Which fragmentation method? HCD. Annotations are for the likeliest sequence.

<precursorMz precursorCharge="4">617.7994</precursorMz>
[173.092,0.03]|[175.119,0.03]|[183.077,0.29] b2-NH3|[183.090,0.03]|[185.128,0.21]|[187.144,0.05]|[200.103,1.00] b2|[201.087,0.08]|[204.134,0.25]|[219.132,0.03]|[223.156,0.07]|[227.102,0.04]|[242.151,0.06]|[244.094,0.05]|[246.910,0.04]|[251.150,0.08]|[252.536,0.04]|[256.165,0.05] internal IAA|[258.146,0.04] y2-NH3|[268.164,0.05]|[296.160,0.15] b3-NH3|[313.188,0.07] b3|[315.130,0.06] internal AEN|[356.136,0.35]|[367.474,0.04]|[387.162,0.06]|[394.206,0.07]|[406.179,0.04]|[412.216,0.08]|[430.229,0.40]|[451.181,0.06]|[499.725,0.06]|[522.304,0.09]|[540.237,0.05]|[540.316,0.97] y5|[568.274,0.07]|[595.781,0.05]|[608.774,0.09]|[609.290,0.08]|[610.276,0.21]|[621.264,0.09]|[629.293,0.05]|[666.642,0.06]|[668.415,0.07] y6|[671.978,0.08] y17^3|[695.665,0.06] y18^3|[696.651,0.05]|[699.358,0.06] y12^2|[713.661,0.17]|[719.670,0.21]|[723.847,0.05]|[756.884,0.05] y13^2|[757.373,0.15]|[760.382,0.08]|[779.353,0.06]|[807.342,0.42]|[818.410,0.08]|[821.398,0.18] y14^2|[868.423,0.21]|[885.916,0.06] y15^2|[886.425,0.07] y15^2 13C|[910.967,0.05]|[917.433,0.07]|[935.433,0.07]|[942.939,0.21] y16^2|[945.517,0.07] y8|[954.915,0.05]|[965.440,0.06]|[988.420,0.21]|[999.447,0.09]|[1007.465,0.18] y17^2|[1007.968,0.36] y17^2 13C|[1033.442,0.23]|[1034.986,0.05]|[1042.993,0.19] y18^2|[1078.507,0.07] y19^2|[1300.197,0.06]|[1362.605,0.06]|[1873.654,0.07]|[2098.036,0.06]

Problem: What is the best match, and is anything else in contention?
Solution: AQIAAENEEDEHSVNYKPPAQK
Confidence in the match: 0.99

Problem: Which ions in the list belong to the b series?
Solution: b2 and b3.

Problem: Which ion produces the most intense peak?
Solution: At m/z 200.103 the ion is b2, which denotes the first 2 residues (AQ), charge 1+.